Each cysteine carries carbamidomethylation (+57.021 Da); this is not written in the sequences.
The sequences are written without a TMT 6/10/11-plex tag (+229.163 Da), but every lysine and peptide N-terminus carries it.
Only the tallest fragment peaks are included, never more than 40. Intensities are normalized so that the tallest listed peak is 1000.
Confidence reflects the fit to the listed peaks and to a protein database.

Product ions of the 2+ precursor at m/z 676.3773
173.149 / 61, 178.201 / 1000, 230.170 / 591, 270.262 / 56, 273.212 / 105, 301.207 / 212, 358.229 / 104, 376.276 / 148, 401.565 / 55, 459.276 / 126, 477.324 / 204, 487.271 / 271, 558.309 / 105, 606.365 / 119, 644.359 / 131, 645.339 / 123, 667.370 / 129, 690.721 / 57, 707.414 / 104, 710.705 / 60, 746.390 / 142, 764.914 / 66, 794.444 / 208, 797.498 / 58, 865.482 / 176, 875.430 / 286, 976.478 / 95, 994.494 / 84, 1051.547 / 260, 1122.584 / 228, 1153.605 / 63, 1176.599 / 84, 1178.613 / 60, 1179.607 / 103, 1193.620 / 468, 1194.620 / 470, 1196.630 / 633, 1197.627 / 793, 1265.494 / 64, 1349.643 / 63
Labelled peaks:
| m/z | ion |
|---|---|
| 376.276 | y1 +K |
| 477.324 | y2 +T |
| 606.365 | y3 +E |
| 707.414 | y4 +T |
| 794.444 | y5 +S |
| 865.482 | y6 +A |
| 1051.547 | y8 +GE |
| 301.207 | b1 +A |
| 358.229 | b2 +G |
| 487.271 | b3 +E |
| 558.309 | b4 +A |
| 645.339 | b5 +S |
| 746.390 | b6 +T |
| 875.430 | b7 +E |
| 976.478 | b8 +T |
| 273.212 | a1 |
| 459.276 | a3 |
| 667.370 | prec-H2O²⁺ |
| 230.170 | cleaved tag |
Peptide call: AGEASTETK 99%
PTMs: only the fixed ones; Calculated mass: 1350.7397 Da; Mass error: +0.3 ppm; Bond coverage: 8 of 8; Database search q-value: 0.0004; Protein: WW domain-binding protein 4 (Wbp4, Q61048); Taxon: Mus musculus; Observed mass: 1350.740 Da; Stretches of unproven order: none

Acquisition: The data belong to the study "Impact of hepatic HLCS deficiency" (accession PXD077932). Organism(s): Mus musculus. The sample: run type: fraction series; material: liver; genotype: Hlcs floxed; time: 24 h fasted; tmt mix: eGFP-injected control and iCre-injected Hlcs liver knockout; fraction: 23. The protease used was trypsin. Fragmentation: HCD; instrument: Orbitrap Fusion Lumos.